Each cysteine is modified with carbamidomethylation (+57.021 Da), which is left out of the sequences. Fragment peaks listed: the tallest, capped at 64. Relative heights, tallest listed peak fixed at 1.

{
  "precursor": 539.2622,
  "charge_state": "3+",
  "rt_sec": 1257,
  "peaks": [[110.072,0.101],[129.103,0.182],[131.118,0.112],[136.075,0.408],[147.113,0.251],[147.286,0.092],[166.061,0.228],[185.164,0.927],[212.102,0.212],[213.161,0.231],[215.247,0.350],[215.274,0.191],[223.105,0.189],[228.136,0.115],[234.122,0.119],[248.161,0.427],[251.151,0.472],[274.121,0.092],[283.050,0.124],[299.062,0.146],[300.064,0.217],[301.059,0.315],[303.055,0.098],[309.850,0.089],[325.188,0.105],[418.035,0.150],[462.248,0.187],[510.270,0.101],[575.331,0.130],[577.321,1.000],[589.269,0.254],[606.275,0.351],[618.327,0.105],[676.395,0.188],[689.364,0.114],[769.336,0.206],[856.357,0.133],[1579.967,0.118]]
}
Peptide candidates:
  IHPNINASYNEDTK, probability 99%
Modifications: none; Theoretical neutral mass: 1614.7638 Da; Precursor error: +0.6 ppm; Explained intensity: 33%; Bond coverage: 7 of 13; Protein match: Dihydrolipoyllysine-residue acetyltransferase component of pyruvate dehydrogenase complex (dlaT, P9WIS7); Protein positions: 388-401; Measured neutral mass: 1614.765 Da; Stretches of unproven order: I1-H2, P3-N4, N6-S8, N10-D12
Assignments: {"110.072": "imm. H", "129.103": "y1-H2O", "136.075": "imm. Y", "147.113": "y1", "248.161": "y2", "251.151": "b2", "325.188": "int PNI", "462.248": "b4", "510.270": "int PNINA", "575.331": "b5", "606.275": "y5", "769.336": "y6"}

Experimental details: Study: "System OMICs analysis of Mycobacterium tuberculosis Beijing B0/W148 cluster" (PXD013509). The biological source of the sample is Mycobacterium tuberculosis. The sample: material: cells; medium: Middlebrook 7H9 with OADC; extract: whole-cell lysate, in-gel trypsin digest. Cleavage enzyme: trypsin. Run on Q Exactive.